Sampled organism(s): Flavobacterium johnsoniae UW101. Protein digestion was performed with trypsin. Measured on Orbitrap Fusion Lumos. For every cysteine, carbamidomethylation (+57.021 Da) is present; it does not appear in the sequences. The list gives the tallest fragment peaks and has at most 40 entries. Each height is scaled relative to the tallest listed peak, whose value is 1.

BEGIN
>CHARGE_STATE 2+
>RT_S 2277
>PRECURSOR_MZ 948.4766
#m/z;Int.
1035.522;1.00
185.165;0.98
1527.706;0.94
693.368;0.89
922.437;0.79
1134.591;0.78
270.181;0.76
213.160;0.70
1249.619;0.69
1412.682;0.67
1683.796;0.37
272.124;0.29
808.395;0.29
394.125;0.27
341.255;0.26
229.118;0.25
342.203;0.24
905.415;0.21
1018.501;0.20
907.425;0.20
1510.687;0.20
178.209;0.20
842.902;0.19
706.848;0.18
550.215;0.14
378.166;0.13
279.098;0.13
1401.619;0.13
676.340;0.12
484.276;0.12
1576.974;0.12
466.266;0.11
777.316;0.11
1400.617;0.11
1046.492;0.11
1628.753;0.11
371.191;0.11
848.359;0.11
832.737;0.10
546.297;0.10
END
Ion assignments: 546.30: y_4+, 693.37: y_5+ +F, 808.40: y_6+ +D, 922.44: y_7+ +N, 1035.52: y_8+ +I, 1134.59: y_9+ +V, 1249.62: y_10+ +D, 1412.68: y_11+ +Y, 706.85: y_11++, 1527.71: y_12+ +D, 1683.80: y_14+ +GV, 213.16: b_2+ +LV, 270.18: b_3+ +G, 484.28: b_5+ +VD, 676.34: y_5-NH3+, 905.42: y_7-NH3+, 1018.50: y_8-NH3+, 1510.69: y_12-NH3+, 466.27: b_5-H2O+, 185.17: a_2+, 272.12: internal GVD, 279.10: internal DY, 371.19: internal VGVD, 378.17: internal VDY, 394.13: internal DYD
Peptide candidates:
1) LVGVDYDVINDFRENK, 0.99
Modified residues: none
Chemical formula: C84H130N22O28
Theoretical neutral mass: 1894.9425 Da
Backbone bonds with an ion: 11 of 15
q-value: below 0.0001
Protein match: Uncharacterized protein (Fjoh_0601, A5FMD1)
Location: 1356-1371
Taxon: Flavobacterium johnsoniae
Measured neutral mass: 1894.939 Da
Order not fixed by the main ion series: L1-V2, R13-K16